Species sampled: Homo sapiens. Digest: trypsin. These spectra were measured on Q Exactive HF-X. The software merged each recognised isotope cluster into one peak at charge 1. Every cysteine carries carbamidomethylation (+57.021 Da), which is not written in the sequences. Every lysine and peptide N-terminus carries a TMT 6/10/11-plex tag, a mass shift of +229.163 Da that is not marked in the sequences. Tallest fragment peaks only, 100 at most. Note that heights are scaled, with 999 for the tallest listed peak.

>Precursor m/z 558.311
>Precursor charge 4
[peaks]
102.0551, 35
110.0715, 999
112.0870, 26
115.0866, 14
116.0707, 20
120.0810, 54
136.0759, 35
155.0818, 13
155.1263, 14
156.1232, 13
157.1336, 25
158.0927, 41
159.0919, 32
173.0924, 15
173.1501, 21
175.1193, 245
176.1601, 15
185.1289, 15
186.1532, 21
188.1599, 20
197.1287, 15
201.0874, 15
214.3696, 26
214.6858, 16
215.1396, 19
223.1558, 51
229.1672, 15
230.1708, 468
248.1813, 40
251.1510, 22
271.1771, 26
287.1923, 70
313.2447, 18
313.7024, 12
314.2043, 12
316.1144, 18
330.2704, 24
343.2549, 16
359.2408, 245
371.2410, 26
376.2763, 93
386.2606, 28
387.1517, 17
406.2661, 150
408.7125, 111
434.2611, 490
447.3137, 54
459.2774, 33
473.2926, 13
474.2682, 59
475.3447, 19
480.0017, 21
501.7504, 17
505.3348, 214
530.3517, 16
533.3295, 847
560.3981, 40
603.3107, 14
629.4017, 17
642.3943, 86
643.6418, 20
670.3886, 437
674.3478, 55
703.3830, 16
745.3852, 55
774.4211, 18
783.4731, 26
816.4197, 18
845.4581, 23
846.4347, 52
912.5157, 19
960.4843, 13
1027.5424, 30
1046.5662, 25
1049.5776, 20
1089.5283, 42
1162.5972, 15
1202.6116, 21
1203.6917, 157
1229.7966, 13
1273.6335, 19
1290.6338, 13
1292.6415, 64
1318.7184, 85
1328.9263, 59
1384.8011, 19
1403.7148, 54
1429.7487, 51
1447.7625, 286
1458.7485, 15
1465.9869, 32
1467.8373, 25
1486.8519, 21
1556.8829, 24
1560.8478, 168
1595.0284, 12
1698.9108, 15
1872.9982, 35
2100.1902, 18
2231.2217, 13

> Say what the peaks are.
175.1193 → y1+ +R
359.2408 → y3+ +AI
474.2682 → y4+ +D
603.3107 → y5+ +E
674.3478 → y6+ +A
745.3852 → y7+ +A
846.4347 → y8+ +T
1203.6917 → y9+ +K
1318.7184 → y10+ +D
1447.7625 → y11+ +E
1560.8478 → y12+ +I
287.1923 → b1+ +G
434.2611 → b2+ +F
533.3295 → b3+ +V
670.3886 → b4+ +H
783.4731 → b5+ +I
912.5157 → b6+ +E
1027.5424 → b7+ +D
1384.8011 → b8+ +K
1556.8829 → b10+ +TA
158.0927 → y1-NH3+
271.1771 → y2-NH3+
1429.7487 → y11-H2O+
1467.8373 → b9-H2O+
406.2661 → a2+
505.3348 → a3+
642.3943 → a4+
155.0818 → internal TA-H2O
157.1336 → internal AI-CO
173.0924 → internal TA
185.1289 → internal AI
201.0874 → internal AE
223.1558 → internal HI-CO
251.1510 → internal HI
316.1144 → internal AED
387.1517 → internal AAED
473.2926 → internal DK
530.3517 → internal KTA
703.3830 → internal EDKT
102.0551 → imm E
110.0715 → imm H
112.0870 → imm R-NH3
120.0810 → imm F
230.1708 → cleaved tag

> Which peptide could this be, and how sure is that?
1. GFVHIEDKTAAEDAIR 99%

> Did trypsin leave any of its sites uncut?
1 in total, after K8.

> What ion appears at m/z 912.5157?
The peak at m/z 912.5157 is b6+: the first 6 residues (GFVHIE), charge 1+.

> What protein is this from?
RNA-binding protein 4B (RBM4B, Q9BQ04), residues 38 to 53 (not unique: other genes encoding it, 1).

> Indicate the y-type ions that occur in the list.
y1, y3, y4, y5, y6, y7, y8, y9, y10, y11 and y12.